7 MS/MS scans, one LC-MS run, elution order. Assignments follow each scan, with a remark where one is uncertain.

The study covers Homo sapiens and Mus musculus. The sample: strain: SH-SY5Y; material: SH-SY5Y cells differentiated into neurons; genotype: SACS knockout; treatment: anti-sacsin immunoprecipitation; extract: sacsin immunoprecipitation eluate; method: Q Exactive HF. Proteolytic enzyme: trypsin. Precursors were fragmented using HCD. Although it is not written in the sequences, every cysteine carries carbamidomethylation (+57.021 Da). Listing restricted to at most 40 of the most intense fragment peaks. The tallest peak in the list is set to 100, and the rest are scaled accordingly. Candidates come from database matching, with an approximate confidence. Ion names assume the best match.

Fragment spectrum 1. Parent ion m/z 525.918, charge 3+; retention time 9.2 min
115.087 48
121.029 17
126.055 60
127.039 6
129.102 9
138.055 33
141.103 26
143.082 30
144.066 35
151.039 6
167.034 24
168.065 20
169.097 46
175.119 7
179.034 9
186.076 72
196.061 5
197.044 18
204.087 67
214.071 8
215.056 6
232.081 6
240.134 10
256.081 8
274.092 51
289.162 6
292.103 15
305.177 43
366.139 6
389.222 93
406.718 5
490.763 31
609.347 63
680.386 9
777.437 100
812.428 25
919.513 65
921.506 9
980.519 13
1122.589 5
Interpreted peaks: y7 777.437, y7^2 389.222, ox HexNAc-H2O 186.076, ox HexNAc 204.087, Y0 919.513, y5 609.347, ox NeuAc-H2O 274.092, a2 115.087, int. AP 169.097, y5^2 305.177, ox HexNAc fragment 144.066, ox HexNAc fragment 138.055, b2 143.082, int. AP-CO 141.103, ox HexNAc-2H2O 168.065, ox NeuAc 292.103, b3 240.134, y6 680.386, y1 175.119, ox HexHexNAc 366.139, Y1 1122.589
Interpretation: AAPAPT(O-HexNAc1Hex1NeuAc1)HVR (prob. 90%)
Molecular formula: C65H106N16O29
Matched intensity: 76%

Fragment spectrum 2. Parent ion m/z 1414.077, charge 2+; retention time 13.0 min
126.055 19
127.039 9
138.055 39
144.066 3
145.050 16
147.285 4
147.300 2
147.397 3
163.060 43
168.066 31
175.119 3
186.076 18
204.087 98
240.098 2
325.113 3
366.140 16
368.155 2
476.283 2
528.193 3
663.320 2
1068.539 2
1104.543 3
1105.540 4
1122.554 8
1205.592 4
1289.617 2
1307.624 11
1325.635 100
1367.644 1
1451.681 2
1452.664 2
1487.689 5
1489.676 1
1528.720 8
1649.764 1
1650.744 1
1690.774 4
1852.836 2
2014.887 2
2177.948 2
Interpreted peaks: Y1 1325.635, ox HexNAc 204.087, ox HexNAc fragment 138.055, ox HexNAc-2H2O 168.066, ox HexNAc-H2O 186.076, ox HexHexNAc 366.140, Y0 1122.554, Y2 1528.720, Y3 1690.774, ox HexNAc fragment 144.066, y1 175.119, ox Hex2HexNAc 528.193, b3-H2O 368.155, Y4 1852.836, Y1^2 663.320, y4 476.283, b2-H2O 240.098, Y5 2014.887
Interpretation: EQQFN(HexNAc2Hex8)STIR selected as M+2 (prob. 90%)
Molecular formula: C111H181N17O67
Matched intensity: 71%

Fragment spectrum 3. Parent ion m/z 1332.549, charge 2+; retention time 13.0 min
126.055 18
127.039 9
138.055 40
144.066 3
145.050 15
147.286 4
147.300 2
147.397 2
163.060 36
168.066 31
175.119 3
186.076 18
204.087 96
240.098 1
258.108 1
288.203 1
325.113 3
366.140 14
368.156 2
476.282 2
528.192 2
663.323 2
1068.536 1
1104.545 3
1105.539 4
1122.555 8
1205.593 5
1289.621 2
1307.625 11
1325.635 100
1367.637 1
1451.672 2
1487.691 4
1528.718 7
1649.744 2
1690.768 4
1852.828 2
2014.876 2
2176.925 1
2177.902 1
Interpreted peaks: Y1 1325.635, ox HexNAc 204.087, ox HexNAc fragment 138.055, ox HexNAc-2H2O 168.066, ox HexNAc-H2O 186.076, ox HexHexNAc 366.140, Y0 1122.555, Y2 1528.718, Y3 1690.768, y1 175.119, ox HexNAc fragment 144.066, ox Hex2HexNAc 528.192, Y5 2014.876, b3-H2O 368.156, Y4 1852.828, Y1^2 663.323, y4 476.282, b2-H2O 240.098, b2 258.108, y2 288.203
Interpretation: EQQFN(HexNAc2Hex7)STIR selected as M+1 (prob. 90%)
Molecular formula: C105H171N17O62
Matched intensity: 73%

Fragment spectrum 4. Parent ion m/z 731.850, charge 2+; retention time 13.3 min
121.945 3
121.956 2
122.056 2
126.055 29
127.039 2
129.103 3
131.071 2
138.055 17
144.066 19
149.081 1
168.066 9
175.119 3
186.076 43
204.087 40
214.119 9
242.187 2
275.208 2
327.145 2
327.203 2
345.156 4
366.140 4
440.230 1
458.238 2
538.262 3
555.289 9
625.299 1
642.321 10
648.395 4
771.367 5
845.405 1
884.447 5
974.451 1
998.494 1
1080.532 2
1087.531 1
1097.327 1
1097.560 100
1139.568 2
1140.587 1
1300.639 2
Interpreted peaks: Y0 1097.560, ox HexNAc-H2O 186.076, ox HexNAc 204.087, ox HexNAc fragment 144.066, ox HexNAc fragment 138.055, y6 642.321, b2 214.119, y5 555.289, ox HexNAc-2H2O 168.066, y8 884.447, y7 771.367, ox HexHexNAc 366.140, y1 175.119, y5-NH3 538.262, b3 327.203, Y1 1300.639, y4 458.238, y9 998.494, y4-H2O 440.230, y6-NH3 625.299
Interpretation: VNLES(O-HexNAc1Hex1)PGPER (prob. 90%)
Molecular formula: C60H99N15O27
Matched intensity: 81%

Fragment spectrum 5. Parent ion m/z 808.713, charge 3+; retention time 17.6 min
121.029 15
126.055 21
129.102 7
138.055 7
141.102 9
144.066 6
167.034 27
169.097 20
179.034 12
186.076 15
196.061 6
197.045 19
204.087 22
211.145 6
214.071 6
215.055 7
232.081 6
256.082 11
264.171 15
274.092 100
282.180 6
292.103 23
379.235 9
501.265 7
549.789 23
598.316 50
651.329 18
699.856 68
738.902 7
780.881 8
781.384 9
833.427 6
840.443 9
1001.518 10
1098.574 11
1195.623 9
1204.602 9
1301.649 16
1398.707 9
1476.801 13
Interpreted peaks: none made
Interpretation: none found

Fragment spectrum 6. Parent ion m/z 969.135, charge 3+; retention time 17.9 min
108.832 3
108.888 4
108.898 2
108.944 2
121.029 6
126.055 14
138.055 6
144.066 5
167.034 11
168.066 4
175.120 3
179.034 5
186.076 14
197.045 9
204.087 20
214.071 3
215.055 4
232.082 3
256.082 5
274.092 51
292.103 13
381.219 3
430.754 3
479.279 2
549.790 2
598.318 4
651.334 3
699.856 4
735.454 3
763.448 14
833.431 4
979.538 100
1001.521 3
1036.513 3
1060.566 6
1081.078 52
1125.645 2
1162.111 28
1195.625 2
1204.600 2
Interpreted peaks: none made
Interpretation: none found

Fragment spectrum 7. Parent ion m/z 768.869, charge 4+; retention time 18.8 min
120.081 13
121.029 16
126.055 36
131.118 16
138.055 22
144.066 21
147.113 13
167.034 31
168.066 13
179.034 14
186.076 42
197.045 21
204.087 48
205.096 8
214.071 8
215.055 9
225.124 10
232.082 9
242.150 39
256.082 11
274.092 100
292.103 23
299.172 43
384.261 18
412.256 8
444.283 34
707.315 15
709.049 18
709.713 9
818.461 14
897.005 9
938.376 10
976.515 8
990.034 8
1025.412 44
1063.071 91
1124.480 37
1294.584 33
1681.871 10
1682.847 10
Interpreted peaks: none made
Interpretation: no peptide assigned